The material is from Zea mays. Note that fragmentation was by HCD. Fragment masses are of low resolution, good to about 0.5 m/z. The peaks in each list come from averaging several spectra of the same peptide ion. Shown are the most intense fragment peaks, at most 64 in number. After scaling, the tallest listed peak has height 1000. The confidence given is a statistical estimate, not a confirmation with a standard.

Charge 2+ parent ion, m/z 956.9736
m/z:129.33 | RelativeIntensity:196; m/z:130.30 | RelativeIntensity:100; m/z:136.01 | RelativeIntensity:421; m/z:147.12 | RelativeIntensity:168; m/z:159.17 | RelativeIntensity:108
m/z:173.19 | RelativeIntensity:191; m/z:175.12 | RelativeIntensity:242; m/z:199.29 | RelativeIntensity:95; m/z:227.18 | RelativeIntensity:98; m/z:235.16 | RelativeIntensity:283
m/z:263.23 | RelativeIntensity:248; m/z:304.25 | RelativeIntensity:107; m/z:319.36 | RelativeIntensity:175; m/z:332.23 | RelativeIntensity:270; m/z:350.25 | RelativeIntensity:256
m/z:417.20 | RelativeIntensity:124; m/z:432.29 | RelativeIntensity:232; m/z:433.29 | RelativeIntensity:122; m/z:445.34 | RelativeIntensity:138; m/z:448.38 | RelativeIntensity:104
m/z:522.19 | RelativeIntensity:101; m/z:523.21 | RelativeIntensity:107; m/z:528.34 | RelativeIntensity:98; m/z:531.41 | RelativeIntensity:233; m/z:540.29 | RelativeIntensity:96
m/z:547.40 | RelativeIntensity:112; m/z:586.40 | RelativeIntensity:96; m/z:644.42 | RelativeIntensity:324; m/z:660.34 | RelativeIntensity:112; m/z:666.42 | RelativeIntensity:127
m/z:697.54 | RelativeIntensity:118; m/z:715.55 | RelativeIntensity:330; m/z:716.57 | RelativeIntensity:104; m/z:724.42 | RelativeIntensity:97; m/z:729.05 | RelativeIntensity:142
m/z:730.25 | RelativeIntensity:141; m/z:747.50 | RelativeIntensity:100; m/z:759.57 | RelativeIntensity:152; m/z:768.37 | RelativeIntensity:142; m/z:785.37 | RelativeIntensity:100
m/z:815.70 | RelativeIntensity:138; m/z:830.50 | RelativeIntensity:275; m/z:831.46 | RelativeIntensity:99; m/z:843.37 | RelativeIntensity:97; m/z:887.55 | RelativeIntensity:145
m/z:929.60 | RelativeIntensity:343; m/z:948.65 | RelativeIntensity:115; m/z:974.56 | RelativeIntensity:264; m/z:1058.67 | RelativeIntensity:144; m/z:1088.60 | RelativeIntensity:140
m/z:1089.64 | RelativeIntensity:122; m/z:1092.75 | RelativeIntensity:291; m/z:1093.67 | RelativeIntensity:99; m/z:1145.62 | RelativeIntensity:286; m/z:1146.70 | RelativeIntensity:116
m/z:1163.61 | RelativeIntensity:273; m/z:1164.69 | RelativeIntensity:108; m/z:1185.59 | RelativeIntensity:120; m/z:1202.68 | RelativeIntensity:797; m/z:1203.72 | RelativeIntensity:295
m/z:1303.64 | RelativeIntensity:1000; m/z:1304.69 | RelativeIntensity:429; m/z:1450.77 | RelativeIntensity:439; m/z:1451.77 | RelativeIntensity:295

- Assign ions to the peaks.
  175.12	y1
235.16	a2
263.23	b2
304.25	y2
332.23	b3-H2O
350.25	b3
432.29	y3
445.34	b4-H2O
531.41	y4
644.42	y5
759.57	y6
768.37	b7
887.55	y7
974.56	y8
1088.60	y9
1089.64	y9 iso1
1145.62	y10
1146.70	y10 iso1
1185.59	y11-NH3
1202.68	y11
1203.72	y11 iso1
1303.64	y12
1304.69	y12 iso1
1450.77	y13
1451.77	y13 iso1

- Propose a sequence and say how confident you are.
  YVSLFTGGNSQDIVQER, probability 99%

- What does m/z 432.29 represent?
  The signal at m/z 432.29 corresponds to y3, namely the last 3 residues (QER), charge 1+.

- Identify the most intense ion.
  At m/z 1303.64 the ion is y12, which denotes the last 12 residues (TGGNSQDIVQER), charge 1+.